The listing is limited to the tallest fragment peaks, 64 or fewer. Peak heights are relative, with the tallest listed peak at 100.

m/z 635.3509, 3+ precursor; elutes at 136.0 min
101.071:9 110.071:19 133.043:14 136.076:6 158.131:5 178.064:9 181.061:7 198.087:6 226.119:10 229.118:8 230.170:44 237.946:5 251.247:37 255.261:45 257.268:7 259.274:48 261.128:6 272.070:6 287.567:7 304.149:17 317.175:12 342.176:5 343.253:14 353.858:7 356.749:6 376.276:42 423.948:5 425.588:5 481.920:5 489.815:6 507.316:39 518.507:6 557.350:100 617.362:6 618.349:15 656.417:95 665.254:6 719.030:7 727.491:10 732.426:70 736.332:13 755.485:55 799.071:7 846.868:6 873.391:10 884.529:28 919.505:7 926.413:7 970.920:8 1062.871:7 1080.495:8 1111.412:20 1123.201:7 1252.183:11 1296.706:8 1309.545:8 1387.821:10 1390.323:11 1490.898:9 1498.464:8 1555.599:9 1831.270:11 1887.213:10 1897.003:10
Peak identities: 376.28 -> y1 +K(tmt) | 507.32 -> y2 +M | 732.43 -> y4 +PQ | 343.25 -> b1 +(tmt)-I | 557.35 -> b3 +VD | 656.42 -> b4 +V | 755.49 -> b5 +V | 884.53 -> b6 +E | 617.36 -> y3-H2O | 618.35 -> y3-NH3 | 727.49 -> a5 | 226.12 -> int(QP) | 229.12 -> int(VE) | 101.07 -> immonium Q | 133.04 -> immonium C(cam) | 230.17 -> cleaved tag
Peptide call: (tmt)-IVDVVEC(cam)QPQMK(tmt)
Confidence: 99%
Other contenders: n/a
PTMs: a TMT 6/10/11-plex tag on the N-terminus, carbamidomethylation on C7 and a TMT 6/10/11-plex tag on K12
Molecular formula: C77[13C]8H144N18[15N]2O24S2
Calculated mass: 1903.0313 Da
Precursor mass error: -0.2 ppm
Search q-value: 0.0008
Organism: Mytilus galloprovincialis
Precursor neutral mass: 1903.031 Da
Order not shown by the fragments: V2-D3, C7-Q8, P9-Q10

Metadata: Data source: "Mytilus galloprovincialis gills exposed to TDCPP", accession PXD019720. Biological source: Mytilus galloprovincialis. Sample details: run type: fraction series; material: gills; mixed conditions: control, solvent control (acetone) and TDCPP 10 µg/L at 7 and 28 days; extract: high pH reversed-phase peptide fraction; fraction: fraction 4. Enzyme used for proteolysis: trypsin. Mass spectrometer: LTQ Orbitrap Elite.